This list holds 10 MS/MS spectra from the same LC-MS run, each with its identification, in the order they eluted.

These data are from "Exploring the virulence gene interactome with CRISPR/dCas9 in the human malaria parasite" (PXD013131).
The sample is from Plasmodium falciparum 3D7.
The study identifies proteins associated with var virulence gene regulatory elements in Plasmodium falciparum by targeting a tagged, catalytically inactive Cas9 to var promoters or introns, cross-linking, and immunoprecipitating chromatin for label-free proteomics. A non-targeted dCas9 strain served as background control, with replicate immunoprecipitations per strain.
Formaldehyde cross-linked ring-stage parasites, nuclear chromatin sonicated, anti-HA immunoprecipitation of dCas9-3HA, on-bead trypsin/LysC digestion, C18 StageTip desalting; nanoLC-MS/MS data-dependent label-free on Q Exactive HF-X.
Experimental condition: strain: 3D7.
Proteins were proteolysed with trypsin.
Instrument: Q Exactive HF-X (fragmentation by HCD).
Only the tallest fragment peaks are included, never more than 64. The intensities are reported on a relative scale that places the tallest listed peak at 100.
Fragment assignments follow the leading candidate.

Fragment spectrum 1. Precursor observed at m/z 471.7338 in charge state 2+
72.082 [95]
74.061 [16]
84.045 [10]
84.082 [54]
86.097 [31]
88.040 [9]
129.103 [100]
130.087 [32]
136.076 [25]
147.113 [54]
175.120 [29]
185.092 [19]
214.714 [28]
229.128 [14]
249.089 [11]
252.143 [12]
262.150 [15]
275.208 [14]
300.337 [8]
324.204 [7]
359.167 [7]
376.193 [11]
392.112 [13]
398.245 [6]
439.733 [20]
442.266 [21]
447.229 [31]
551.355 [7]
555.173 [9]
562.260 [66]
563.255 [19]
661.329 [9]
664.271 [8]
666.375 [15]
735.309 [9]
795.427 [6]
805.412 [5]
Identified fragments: 147.11 (y1) | 275.21 (y2) | 551.36 (y4) | 666.38 (y5) | 795.43 (y6) | 392.11 (b3) | 555.17 (b4) | 129.10 (y1-18) | 130.09 (y1-17) | 249.09 (a2) | 439.73 (precursor-64(2+)) | 84.05 (Imm-E-18) | 84.08 (Imm-K-17) | 86.10 (Imm-L/I) | 88.04 (Imm-D) | 136.08 (Imm-Y)
Assignment: M(ox)EDYIKK (prob. 99%)
Modified residues: oxidation on M1
Elemental formula: C41H67N9O14S
Precursor mass error: +0.2 ppm
Precursor neutral mass: 941.453 Da

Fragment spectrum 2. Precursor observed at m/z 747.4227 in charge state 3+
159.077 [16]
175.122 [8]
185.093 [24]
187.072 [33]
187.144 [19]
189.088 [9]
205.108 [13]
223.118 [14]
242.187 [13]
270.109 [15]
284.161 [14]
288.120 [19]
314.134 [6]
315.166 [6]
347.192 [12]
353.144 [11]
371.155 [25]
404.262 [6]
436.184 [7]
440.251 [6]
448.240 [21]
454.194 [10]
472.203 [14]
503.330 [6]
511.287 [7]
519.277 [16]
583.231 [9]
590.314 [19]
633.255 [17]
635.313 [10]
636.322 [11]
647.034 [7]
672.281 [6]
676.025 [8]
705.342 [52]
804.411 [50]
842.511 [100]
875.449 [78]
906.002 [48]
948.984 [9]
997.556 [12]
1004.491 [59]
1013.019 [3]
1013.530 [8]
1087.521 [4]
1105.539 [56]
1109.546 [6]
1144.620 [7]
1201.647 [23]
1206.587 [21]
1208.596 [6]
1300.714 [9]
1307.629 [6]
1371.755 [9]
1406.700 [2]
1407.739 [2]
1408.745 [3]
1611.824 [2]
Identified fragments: 175.12 (y1) | 404.26 (y3) | 503.33 (y4) | 997.56 (y9) | 1144.62 (y10) | 1201.65 (y11) | 1300.71 (y12) | 1371.76 (y13) | 906.00 (y18(2+)) | 647.03 (y19(3+)) | 189.09 (b2) | 284.16 (b3-18)
Assignment: STIKPATGIAVGFNSGHVVTKR (prob. 90%)
Modified residues: none
Elemental formula: C99H166N30O29
Precursor mass error: +1.1 ppm
Precursor neutral mass: 2239.246 Da
Probable co-eluting peptide: GETTTEAVDAATAEK (2+, m/z 747.35): 187.07 (b2) | 288.12 (b3) | 347.19 (y3) | 448.24 (y4) | 519.28 (y5) | 590.31 (y6) | 705.34 (y7) | 804.41 (y8) | 875.45 (y9) | 1004.49 (y10) | 1105.54 (y11) | 1206.59 (y12) | 1307.63 (y13)

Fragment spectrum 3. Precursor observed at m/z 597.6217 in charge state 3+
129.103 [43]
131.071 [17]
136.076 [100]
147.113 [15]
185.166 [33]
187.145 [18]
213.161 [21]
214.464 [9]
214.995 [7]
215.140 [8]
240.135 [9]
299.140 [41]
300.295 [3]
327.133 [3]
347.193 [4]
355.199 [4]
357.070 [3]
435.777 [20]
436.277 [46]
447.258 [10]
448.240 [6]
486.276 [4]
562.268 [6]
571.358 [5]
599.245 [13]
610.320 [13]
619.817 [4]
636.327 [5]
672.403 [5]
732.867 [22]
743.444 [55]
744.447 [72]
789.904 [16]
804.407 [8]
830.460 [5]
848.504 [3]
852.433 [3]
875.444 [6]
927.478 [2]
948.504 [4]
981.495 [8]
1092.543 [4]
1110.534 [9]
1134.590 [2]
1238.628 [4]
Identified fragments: 147.11 (y1) | 447.26 (y4) | 610.32 (y5) | 981.50 (y8) | 1110.53 (y9) | 1238.63 (y10) | 619.82 (y10(2+)) | 732.87 (y12(2+)) | 327.13 (b2) | 129.10 (y1-18) | 299.14 (a2) | 355.20 (internal-PEK) | 136.08 (Imm-Y)
Assignment: YYPEKEEEIYSNVK (prob. 99%)
Modified residues: none
Elemental formula: C82H119N17O28
Precursor mass error: +1.2 ppm
Precursor neutral mass: 1789.843 Da

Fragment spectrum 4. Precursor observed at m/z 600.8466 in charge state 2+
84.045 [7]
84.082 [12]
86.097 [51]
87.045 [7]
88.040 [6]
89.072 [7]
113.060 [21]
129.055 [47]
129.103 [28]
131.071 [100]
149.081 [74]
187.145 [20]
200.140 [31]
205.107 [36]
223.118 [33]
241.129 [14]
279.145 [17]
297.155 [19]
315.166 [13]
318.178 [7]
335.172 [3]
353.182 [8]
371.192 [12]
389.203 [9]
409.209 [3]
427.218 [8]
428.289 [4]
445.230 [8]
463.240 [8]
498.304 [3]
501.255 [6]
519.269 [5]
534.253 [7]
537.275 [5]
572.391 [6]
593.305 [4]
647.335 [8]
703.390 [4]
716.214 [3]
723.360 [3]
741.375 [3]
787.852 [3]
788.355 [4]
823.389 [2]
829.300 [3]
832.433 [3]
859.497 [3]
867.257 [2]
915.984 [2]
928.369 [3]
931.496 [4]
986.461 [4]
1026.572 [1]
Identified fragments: 703.39 (y6) | 832.43 (y7) | 931.50 (y8) | 498.30 (b4) | 1026.57 (b9) | 84.05 (Imm-E-18) | 86.10 (Imm-L/I)
Assignment: LRVEVPFNAR (prob. 90%)
Modified residues: none
Elemental formula: C54H89N17O14
Precursor mass error: +1.0 ppm
Precursor neutral mass: 1199.679 Da

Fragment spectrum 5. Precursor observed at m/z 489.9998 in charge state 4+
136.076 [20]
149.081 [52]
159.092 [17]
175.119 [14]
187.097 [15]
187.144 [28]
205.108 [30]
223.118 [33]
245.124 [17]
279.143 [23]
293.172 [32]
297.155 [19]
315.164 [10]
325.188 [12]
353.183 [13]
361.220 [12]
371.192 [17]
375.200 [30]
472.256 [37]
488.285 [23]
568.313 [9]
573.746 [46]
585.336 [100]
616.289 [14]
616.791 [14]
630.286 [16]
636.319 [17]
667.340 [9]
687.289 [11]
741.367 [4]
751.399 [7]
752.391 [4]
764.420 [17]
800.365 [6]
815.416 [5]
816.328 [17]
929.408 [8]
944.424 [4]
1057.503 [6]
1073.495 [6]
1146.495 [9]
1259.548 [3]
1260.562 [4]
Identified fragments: 375.20 (y3) | 488.29 (y4) | 585.34 (y5) | 293.17 (y5(2+)) | 1146.50 (b9) | 573.75 (b9(2+)) | 630.29 (b10(2+)) | 568.31 (y5-17) | 325.19 (internal-PLN) | 159.09 (Imm-W)
Assignment: SDKEWNRDDLLPLNNK (prob. 90%)
Modified residues: none
Elemental formula: C84H133N25O29
Precursor mass error: -0.0 ppm
Precursor neutral mass: 1955.970 Da

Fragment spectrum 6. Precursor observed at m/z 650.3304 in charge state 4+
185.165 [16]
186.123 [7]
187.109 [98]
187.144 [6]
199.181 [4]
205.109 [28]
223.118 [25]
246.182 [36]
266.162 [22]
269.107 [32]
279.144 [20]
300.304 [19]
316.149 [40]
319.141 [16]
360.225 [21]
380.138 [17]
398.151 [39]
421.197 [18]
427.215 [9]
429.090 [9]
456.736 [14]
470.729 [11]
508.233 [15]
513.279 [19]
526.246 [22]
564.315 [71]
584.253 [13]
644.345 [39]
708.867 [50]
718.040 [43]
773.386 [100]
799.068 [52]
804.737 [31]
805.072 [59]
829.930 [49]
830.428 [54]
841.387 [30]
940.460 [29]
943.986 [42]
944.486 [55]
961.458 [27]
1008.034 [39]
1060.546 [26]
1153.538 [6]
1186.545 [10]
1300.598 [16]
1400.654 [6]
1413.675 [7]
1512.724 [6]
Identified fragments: 246.18 (y2) | 360.23 (y3) | 564.32 (y5) | 1060.55 (y10) | 644.35 (y12(2+)) | 708.87 (y13(2+)) | 773.39 (y14(2+)) | 829.93 (y15(2+)) | 943.99 (y17(2+)) | 1008.03 (y18(2+)) | 718.04 (y19(3+)) | 804.74 (y21(3+)) | 187.11 (b2) | 316.15 (b3) | 584.25 (b5) | 841.39 (b7) | 421.20 (b7(2+)) | 940.46 (b8) | 470.73 (b8(2+)) | 961.46 (b17(2+)) | 266.16 (internal-HK) | 269.11 (internal-MH) | 319.14 (internal-GFN) | 380.14 (internal-EMH-18) | 398.15 (internal-EMH) | 526.25 (internal-EMHK) | 805.07 (y21(3+) 13C) | 830.43 (y15(2+) 13C) | 944.49 (y17(2+) 13C)
Assignment: SVEMHKEVLEEARPGDNIGFNVK (prob. 99%)
Modified residues: none
Elemental formula: C112H180N32O37S
Precursor mass error: +0.7 ppm
Precursor neutral mass: 2597.292 Da

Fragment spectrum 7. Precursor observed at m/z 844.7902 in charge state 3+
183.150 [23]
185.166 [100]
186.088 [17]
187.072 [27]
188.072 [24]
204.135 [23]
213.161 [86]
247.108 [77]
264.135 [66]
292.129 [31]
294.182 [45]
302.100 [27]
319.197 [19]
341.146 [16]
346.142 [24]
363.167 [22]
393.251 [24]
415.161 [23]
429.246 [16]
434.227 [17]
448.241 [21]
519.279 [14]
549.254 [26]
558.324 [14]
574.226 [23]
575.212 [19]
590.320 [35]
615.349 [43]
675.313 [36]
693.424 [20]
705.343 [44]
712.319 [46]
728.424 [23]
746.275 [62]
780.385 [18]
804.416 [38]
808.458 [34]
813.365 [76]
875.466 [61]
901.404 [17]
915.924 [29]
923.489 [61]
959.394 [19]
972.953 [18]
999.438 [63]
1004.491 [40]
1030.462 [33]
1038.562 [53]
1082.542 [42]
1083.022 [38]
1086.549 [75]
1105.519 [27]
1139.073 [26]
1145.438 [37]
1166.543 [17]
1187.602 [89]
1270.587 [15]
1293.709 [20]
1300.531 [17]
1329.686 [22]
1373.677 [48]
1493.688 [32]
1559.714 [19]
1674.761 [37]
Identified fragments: 204.14 (y2) | 558.32 (y6) | 615.35 (y7) | 728.42 (y8) | 1293.71 (y13) | 675.31 (b7) | 901.40 (b9) | 429.25 (y9-18(2+))
Assignment: AATGMKDPEKPIGTFLFLGPTGVGK (prob. 90%)
Modified residues: none
Elemental formula: C116H186N28O33S
Precursor mass error: +1.2 ppm
Precursor neutral mass: 2531.349 Da

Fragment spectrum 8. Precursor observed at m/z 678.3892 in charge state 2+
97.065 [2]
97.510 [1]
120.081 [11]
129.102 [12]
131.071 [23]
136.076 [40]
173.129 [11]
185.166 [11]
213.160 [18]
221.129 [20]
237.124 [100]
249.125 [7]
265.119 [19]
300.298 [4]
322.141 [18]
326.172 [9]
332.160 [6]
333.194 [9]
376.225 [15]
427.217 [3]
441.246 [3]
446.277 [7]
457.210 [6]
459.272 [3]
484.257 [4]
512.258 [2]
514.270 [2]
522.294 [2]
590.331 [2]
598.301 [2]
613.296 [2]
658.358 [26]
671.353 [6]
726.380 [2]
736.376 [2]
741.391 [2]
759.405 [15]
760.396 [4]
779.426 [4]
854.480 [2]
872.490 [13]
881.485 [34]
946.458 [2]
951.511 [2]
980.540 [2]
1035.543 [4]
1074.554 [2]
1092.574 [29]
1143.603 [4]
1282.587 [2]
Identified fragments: 459.27 (y4) | 671.35 (y6) | 881.49 (y8) | 441.25 (y8(2+)) | 980.54 (y9) | 1143.60 (y10) | 213.16 (b2) | 376.23 (b3) | 185.17 (a2) | 326.17 (internal-LPD) | 136.08 (Imm-Y)
Assignment: IVYVPLPDINGR (prob. 90%)
Modified residues: none
Elemental formula: C63H102N16O17
Precursor mass error: +2.2 ppm
Precursor neutral mass: 1354.764 Da
Probable co-eluting peptide: TYGYLTPDLWK (2+, m/z 678.85): 265.12 (b2) | 322.14 (b3) | 333.19 (y2) | 446.28 (y3) | 658.36 (y5) | 759.41 (y6) | 872.49 (y7) | 1092.57 (y9)

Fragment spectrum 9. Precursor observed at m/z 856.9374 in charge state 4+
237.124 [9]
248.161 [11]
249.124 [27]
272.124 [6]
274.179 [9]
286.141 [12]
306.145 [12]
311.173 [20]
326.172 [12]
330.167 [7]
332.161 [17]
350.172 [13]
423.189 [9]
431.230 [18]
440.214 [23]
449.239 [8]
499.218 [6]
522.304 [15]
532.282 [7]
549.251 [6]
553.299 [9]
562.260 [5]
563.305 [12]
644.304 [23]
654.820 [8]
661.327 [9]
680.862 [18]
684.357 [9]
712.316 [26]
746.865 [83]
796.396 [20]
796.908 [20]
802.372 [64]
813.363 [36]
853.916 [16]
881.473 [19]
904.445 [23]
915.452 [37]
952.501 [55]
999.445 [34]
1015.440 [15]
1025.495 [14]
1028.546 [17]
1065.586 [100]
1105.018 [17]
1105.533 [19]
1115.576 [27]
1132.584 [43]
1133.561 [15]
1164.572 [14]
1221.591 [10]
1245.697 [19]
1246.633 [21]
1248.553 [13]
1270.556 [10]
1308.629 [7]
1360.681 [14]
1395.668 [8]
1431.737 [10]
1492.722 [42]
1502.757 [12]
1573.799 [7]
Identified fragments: 522.30 (y4) | 1164.57 (y10) | 1221.59 (y11) | 1308.63 (y12) | 654.82 (y12(2+)) | 1395.67 (y13) | 1492.72 (y14) | 746.87 (y14(2+)) | 796.40 (y15(2+)) | 853.92 (y16(2+)) | 904.45 (y17(2+)) | 1025.50 (y19(2+)) | 881.47 (b8) | 952.50 (b9) | 1065.59 (b10) | 1502.76 (b29(2+)) | 431.23 (y7-18(2+)) | 1573.80 (y15-18) | 272.12 (internal-PSS) | 311.17 (internal-PNV) | 330.17 (internal-LTD) | 440.21 (internal-PNVE) | 553.30 (internal-PNVEL)
Assignment: VNALQHFAALPNVELTDVPSSGPMGNKDTFVR (prob. 90%)
Modified residues: none
Elemental formula: C151H238N42O47S
Precursor mass error: -1.2 ppm
Precursor neutral mass: 3423.720 Da

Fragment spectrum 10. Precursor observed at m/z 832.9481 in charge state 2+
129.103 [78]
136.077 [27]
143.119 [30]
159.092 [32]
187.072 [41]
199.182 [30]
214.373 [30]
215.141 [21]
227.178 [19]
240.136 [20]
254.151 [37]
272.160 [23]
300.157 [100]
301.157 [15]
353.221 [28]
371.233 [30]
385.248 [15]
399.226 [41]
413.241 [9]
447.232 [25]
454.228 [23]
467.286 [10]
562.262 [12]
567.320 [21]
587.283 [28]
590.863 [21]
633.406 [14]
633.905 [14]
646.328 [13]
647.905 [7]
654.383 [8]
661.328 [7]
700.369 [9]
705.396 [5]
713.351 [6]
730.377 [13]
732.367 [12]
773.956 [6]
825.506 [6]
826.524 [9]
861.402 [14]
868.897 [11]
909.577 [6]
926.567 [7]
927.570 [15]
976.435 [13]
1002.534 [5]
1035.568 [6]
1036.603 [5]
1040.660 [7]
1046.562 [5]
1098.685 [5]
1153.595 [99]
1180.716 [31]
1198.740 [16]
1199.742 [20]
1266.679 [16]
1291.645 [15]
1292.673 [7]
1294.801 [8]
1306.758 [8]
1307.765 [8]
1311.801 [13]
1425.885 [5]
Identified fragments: 587.28 (y4) | 700.37 (y5) | 1153.60 (y9) | 1266.68 (y10) | 187.07 (b2) | 300.16 (b3) | 399.23 (b4) | 129.10 (y1-18) | 272.16 (a3) | 371.23 (a4) | 567.32 (internal-PLNEI) | 730.38 (internal-PLNEIY) | 136.08 (Imm-Y)
Assignment: EGLVIPLNEIYYNK (prob. 90%)
Modified residues: none
Elemental formula: C78H121N17O23
Precursor mass error: -0.3 ppm
Precursor neutral mass: 1663.882 Da